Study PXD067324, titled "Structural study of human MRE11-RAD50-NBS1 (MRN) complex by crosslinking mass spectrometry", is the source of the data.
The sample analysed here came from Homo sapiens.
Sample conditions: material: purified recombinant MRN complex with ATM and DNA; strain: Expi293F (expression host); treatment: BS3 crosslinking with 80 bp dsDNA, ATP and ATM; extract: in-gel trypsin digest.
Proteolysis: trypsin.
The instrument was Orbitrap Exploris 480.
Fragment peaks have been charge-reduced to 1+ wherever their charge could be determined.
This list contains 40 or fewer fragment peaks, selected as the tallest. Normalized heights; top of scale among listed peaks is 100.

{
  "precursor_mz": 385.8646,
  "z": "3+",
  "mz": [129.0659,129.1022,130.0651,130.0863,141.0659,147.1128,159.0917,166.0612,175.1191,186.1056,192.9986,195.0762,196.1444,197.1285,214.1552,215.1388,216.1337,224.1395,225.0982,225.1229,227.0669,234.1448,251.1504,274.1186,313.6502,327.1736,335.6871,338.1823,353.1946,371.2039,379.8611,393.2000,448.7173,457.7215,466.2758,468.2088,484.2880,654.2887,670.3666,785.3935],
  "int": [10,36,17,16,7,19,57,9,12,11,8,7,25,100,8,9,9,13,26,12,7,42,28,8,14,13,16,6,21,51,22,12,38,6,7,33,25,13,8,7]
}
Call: QLEDWLHSK (0.99)
Mods: none
Intensity explained: 69%
Bond coverage: 7 of 8
Protein's organism: Homo sapiens
Peaks accounted for: y1-H2O at 129.1022; y1-NH3 at 130.0863; y1 at 147.1128; immonium W at 159.0917; y3++ at 186.1056; a2 at 214.1552; y2-H2O at 216.1337; b2-H2O at 224.1395; internal HS at 225.0982; b2-NH3 at 225.1229; y2 at 234.1448; internal LH at 251.1504; y5-NH3++ at 327.1736; y5++ at 335.6871; internal LHS at 338.1823; y3-H2O at 353.1946; y3 at 371.2039; precursor-H2O+++ at 379.8611; y6++ at 393.2000; y7-H2O++ at 448.7173; y7++ at 457.7215; y4-H2O at 466.2758; b4-H2O at 468.2088; y4 at 484.2880; b5-H2O at 654.2887; y5 at 670.3666